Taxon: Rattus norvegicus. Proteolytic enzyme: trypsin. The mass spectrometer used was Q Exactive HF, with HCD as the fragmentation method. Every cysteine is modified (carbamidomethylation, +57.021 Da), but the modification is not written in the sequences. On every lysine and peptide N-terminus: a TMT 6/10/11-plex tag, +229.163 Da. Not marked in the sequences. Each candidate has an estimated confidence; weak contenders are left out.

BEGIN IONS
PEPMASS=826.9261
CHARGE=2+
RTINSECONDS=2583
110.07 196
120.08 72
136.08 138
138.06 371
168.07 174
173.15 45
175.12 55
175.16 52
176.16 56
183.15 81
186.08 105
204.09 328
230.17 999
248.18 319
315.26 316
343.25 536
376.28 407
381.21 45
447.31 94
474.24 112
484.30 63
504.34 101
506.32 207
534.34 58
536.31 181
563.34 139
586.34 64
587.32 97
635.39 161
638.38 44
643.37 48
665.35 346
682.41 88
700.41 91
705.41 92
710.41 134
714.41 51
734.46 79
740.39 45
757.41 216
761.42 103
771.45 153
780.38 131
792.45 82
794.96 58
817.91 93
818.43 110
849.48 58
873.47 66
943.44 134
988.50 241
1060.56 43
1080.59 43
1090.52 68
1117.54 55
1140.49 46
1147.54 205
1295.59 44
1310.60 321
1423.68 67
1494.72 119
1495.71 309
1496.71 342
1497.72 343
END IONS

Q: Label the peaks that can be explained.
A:
- 376.28: y1 +K
- 536.31: y2 +C
- 665.35: y3 +E
- 780.38: y4 +D
- 943.44: y5 +Y
- 1090.52: y6 +F
- 1147.54: y7 +G
- 1310.60: y8 +Y
- 343.25: b1 +I
- 506.32: b2 +Y
- 563.34: b3 +G
- 710.41: b4 +F
- 873.47: b5 +Y
- 988.50: b6 +D
- 1117.54: b7 +E
- 315.26: a1
- 682.41: a4
- 817.91: precursor-18(2+)
- 120.08: Imm-F
- 136.08: Imm-Y
- 230.17: intact tag

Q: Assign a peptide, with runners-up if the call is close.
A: IYGFYDECK, probability 0.99

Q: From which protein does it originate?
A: Serine/threonine-protein phosphatase PP1-alpha catalytic subunit (Ppp1ca, P62138), residues 133 to 141; number of other genes with the same peptide: 5.

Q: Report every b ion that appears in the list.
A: b1, b2, b3, b4, b5, b6 and b7.

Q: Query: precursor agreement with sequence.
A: Compared with the calculated m/z (826.9234), the error amounts to +3.3 ppm.

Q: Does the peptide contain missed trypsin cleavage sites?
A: Missed sites: 0.